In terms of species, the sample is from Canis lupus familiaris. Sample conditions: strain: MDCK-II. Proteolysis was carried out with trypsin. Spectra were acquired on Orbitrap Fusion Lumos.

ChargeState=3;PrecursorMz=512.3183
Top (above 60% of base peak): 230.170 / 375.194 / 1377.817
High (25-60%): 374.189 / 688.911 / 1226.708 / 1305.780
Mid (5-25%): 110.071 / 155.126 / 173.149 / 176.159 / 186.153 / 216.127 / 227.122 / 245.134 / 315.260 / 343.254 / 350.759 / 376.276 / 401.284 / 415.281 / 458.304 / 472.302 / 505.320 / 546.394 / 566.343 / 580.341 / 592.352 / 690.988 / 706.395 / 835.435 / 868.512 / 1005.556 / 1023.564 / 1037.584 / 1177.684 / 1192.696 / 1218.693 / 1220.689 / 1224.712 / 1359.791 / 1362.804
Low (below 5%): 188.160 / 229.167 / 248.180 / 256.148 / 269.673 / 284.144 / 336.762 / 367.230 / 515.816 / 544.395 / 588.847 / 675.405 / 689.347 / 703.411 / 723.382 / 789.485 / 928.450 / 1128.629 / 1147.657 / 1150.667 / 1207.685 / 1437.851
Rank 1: [TMT6plex]-IK[TMT6plex]ENSEK[TMT6plex]
ID confidence: very high, 98%
Mods: a TMT 6/10/11-plex tag on the N-terminus, a TMT 6/10/11-plex tag on K2 and a TMT 6/10/11-plex tag on K7
Formula: C59[13C]12H122N13[15N]3O20
Explained intensity: 28%
Measured neutral mass: 1533.933 Da
Order not fixed by the main ion series: none
Annotated peaks:
mz,ion
376.28,y_1
505.32,y_2
592.35,y_3
706.40,y_4
835.44,y_5
1192.70,y_6
343.25,b_1
350.76,b_2++
415.28,b_3++
472.30,b_4++
515.82,b_5++
580.34,b_6++
315.26,a_1
230.17,intact tag